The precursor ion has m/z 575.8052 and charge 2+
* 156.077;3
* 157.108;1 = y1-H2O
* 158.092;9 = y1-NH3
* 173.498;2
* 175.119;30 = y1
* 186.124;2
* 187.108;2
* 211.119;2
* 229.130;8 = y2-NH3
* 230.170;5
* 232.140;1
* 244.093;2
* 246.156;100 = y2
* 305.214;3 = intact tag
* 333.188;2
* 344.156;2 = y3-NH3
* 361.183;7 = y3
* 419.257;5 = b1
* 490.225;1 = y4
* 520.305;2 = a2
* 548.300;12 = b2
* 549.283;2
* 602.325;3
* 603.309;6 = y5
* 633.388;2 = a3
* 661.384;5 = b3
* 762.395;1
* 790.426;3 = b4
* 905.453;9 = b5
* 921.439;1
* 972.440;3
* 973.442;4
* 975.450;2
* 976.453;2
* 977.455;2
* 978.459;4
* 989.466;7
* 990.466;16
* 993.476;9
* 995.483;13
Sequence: [TMTpro]-NEIEDAR (high, 99%)
Monoisotopic mass: 1149.5951 Da; Matched intensity: 70%; Bonds covered: 6 of 6; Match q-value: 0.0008; Protein: NAD-capped RNA hydrolase NUDT12 (Nudt12, A6JR91); Protein positions: 414-420; Neutral mass: 1149.596 Da; Residues the ladder does not order: none

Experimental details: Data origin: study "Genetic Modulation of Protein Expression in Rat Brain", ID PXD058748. The sample was prepared from Rattus norvegicus. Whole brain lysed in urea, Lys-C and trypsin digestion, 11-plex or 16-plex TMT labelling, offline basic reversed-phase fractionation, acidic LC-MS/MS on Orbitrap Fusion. Sample details: material: whole brain. Cleaved with trypsin. MS instrument: Orbitrap Fusion | fragmentation: HCD.